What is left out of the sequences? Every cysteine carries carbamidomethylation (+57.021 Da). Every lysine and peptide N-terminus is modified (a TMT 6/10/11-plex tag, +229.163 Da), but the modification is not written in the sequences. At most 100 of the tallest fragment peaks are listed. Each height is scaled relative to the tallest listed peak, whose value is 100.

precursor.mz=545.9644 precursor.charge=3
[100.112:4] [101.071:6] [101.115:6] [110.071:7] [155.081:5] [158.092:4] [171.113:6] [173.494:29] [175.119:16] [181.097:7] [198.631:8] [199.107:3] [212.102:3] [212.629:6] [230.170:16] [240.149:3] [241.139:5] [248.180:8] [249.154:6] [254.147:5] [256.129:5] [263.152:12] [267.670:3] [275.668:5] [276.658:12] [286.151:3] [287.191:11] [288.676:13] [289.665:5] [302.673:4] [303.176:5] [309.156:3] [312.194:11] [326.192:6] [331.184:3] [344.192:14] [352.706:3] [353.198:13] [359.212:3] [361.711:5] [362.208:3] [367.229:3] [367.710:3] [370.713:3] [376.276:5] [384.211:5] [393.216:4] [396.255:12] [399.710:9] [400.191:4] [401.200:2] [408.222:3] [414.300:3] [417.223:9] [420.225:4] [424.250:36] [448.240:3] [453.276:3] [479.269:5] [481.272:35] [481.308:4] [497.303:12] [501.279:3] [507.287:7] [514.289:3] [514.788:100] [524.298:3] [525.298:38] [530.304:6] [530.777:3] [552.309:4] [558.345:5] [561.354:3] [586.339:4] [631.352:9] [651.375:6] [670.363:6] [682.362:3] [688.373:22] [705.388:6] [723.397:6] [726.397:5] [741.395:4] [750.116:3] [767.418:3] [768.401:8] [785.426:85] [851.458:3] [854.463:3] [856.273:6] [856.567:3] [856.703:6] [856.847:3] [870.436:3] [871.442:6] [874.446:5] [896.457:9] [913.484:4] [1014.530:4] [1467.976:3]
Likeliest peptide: GHTPTQPGTLNQR (confidence 99%)
PTMs: only the fixed ones; Precursor error: +1.4 ppm; Explained intensity: 50%; Backbone bonds with an ion: 12 of 12; Observed mass: 1634.871 Da
Fragment ions: y1 at 175.12; y2 at 303.18; y3 at 417.22; y4 at 530.30; y5 at 631.35; y6 at 688.37; y7 at 785.43; y7++ at 393.22; y8 at 913.48; y9 at 1014.53; b1 at 287.19; b2 at 424.25; b2++ at 212.63; b3 at 525.30; b3++ at 263.15; b5 at 723.40; b6 at 851.46; y1-NH3 at 158.09; y2-NH3 at 286.15; y3-NH3 at 400.19; y6-H2O at 670.36; y7-H2O at 767.42; y7-NH3 at 768.40; y7-H2O++ at 384.21; y8-NH3 at 896.46; y8-H2O++ at 448.24; b3-H2O at 507.29; b3-H2O++ at 254.15; b4-H2O++ at 302.67; b5-H2O at 705.39; b5-H2O++ at 353.20; a2 at 396.26; a3 at 497.30; int. PG at 155.08; int. TP-CO at 171.11; int. TP-H2O at 181.10; int. TP at 199.11; int. PGT at 256.13; imm Q at 101.07; imm H at 110.07; cleaved tag at 230.17

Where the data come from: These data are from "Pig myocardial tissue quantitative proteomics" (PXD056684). Biological source: Sus scrofa domesticus. The sample: strain: Large White; material: myocardial tissue. The proteins were cleaved with trypsin. Note that the data were acquired on Orbitrap Fusion with HCD fragmentation.